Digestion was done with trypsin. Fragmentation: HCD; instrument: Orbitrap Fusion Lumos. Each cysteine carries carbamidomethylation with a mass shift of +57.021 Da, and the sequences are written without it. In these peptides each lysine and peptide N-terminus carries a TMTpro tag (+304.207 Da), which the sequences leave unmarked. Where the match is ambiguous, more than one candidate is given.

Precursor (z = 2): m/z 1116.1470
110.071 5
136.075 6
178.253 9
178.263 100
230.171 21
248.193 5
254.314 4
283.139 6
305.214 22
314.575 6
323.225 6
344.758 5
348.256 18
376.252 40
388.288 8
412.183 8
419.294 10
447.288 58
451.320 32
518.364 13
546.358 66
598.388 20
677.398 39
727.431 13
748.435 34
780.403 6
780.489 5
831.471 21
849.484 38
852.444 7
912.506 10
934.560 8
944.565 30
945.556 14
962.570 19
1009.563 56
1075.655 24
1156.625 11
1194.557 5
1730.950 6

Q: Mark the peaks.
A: [(451.320, "y1"), (598.388, "y2"), (727.431, "y3"), (912.506, "y5"), (1009.563, "y6"), (1156.625, "y7"), (376.252, "b1"), (447.288, "b2"), (546.358, "b3"), (677.398, "b4"), (748.435, "b5"), (849.484, "b6"), (962.570, "b7"), (1075.655, "b8"), (831.471, "b6-H2O"), (348.256, "a1"), (419.294, "a2"), (518.364, "a3"), (283.139, "internal PGQ"), (412.183, "internal PGQE"), (305.214, "intact tag")]

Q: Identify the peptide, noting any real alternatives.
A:
* AAVMATLLFPGQEFK: confident

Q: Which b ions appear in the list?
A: b1, b2, b3, b4, b5, b6, b7 and b8.

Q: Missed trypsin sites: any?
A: None present.

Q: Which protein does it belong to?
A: Methylthioribulose-1-phosphate dehydratase (Apip, Q9WVQ5), residues 119 to 133.